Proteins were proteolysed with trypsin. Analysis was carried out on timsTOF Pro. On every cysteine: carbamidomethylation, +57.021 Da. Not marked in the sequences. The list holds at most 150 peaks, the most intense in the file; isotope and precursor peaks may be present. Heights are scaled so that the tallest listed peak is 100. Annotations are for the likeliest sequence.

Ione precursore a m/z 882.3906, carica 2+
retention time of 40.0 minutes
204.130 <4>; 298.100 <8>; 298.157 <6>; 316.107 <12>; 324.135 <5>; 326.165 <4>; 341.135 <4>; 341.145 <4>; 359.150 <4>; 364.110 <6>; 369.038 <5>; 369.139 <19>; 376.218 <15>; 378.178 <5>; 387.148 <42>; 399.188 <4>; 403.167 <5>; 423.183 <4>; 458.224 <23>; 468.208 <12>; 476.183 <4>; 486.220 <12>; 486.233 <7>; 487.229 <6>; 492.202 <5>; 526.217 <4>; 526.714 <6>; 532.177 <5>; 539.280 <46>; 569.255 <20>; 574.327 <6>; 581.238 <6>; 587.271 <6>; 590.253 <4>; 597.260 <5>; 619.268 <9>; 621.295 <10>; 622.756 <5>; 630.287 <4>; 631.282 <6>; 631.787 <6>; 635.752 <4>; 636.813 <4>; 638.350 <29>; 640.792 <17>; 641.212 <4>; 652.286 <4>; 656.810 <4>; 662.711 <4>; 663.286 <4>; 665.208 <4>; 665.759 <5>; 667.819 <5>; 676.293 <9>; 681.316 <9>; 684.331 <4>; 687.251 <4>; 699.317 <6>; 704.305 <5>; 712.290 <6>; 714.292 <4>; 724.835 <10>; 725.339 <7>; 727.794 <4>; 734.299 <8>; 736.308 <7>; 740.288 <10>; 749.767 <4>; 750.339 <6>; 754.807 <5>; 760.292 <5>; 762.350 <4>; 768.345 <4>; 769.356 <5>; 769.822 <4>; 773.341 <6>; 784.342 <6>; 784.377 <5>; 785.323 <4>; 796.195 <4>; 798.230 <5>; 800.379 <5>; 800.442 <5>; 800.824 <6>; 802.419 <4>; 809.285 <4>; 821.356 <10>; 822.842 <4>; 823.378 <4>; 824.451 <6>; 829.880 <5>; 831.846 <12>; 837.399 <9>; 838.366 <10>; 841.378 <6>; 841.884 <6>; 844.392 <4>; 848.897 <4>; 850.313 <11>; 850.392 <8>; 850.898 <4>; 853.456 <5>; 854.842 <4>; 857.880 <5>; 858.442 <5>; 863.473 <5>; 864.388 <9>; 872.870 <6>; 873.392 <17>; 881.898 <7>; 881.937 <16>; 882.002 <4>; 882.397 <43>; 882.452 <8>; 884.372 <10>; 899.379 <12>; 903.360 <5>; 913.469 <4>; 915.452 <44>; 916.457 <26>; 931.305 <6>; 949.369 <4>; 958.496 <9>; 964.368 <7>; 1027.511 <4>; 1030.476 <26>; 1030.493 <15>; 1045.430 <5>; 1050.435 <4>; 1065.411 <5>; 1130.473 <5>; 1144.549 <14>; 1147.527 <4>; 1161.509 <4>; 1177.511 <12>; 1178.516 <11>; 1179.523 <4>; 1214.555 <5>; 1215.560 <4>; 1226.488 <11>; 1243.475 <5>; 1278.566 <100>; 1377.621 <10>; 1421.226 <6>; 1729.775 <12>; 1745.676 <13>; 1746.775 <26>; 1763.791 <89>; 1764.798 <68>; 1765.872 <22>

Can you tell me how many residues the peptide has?
Peptide length = 17 residues.

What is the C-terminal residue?
Lysine [K].

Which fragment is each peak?
  204.13 y2 +GK
  376.22 y4 +TA
  539.28 y5 +Y
  638.35 y6 +V
  858.44 y8 +GY
  915.45 y9 +G
  458.22 y9 2+
  1030.48 y10 +D
  1177.51 y11 +M(ox)
  1278.57 y12 +T
  1377.62 y13 +V
  724.84 y14 2+ +A
  316.11 b3 +EAD
  387.15 b4 +A
  486.22 b5 +V
  587.27 b6 +T
  734.30 b7 +M(ox)
  784.38 y7-NH3
  631.28 y12-NH3 2+
  773.34 y15-H2O 2+
  298.10 b3-H2O
  369.14 b4-H2O
  468.21 b5-H2O
  569.26 b6-H2O
  785.32 b8-CH4SO
  850.39 prec-CH4SO 2+
  873.39 prec-H2O 2+
  631.79 y12-NH3 2+ iso1
  725.34 y14 2+ iso1
  850.90 prec-CH4SO 2+ iso1
  916.46 y9 iso1
  1178.52 y11 iso1
  1179.52 y11 iso2

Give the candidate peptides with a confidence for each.
* EADAVTM(ox)DGGYVYTAGK [0.99]

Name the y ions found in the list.
y2, y4, y5, y6, y8, y9, y10, y11, y12, y13 and y14.